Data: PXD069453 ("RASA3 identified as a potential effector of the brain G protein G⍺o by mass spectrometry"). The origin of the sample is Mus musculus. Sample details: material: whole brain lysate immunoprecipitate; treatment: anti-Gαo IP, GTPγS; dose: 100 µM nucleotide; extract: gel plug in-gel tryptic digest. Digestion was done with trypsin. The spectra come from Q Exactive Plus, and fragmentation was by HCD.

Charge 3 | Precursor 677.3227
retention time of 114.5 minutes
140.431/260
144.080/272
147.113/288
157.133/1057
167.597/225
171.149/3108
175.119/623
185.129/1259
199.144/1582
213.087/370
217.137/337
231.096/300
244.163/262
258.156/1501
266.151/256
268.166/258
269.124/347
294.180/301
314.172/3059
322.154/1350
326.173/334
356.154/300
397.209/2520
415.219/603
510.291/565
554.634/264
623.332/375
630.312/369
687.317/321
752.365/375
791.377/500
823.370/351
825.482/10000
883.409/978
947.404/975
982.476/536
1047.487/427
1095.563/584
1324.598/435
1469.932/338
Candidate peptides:
1) VVDAPGGGSMLVMEHLDM(ox)R - 0.90
Modifications: oxidation on M18; Elemental formula: C84H140N24O28S3; Monoisotopic mass: 2028.9431 Da; Intensity explained: 43%; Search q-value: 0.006; Taxon: Mus musculus; Measured neutral mass: 2028.946 Da; Residues whose order the peaks leave open: P5-V12, M13-E14, H15-D17
Marked peaks: y1 175.119; y2 322.154; y5 687.317; y7 947.404; y15^2 823.370; b2 199.144; b3 314.172; y2-CH4SO 258.156; y6-CH4SO 752.365; y7-CH4SO 883.409; y8-CH4SO 982.476; y9-CH4SO 1095.563; y15-CH4SO^2 791.377; a2 171.149; internal PGGG 269.124; internal PGGGS 356.154